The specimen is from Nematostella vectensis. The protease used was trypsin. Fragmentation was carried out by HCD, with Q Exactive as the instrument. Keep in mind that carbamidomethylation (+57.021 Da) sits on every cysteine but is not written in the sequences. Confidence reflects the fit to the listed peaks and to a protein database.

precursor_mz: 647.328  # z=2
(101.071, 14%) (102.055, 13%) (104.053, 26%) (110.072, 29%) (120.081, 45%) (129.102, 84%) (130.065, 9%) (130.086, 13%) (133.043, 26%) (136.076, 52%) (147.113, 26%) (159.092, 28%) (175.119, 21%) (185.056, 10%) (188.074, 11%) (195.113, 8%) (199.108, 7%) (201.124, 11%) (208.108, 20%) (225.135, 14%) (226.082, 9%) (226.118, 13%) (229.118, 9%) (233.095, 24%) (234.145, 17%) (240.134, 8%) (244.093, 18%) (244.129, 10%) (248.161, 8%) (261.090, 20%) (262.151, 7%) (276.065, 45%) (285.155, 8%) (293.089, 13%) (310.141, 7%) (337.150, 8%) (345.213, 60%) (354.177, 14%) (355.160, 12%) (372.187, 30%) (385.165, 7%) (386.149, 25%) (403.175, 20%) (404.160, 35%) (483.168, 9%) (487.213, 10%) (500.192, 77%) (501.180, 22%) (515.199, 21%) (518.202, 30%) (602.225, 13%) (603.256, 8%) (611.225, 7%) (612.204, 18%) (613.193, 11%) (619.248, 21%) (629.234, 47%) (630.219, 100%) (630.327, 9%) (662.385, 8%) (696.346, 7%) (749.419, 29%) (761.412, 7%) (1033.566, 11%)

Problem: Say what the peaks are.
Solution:
147.11  y1
248.16  y2
345.21  y3
662.39  y6
749.42  y7
1033.57  y10
261.09  b2
129.10  y1-18
130.09  y1-17
233.10  a2
102.06  imm. E
104.05  imm. M
120.08  imm. F

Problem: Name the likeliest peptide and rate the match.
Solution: MENGISGFIPTK
Match probability: 99%

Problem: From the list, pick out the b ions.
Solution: b2.

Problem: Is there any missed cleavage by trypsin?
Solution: Missed cleavages: none.

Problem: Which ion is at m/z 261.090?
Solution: The annotation at m/z 261.090 is b2, which stands for the first 2 residues (ME), charge 1+.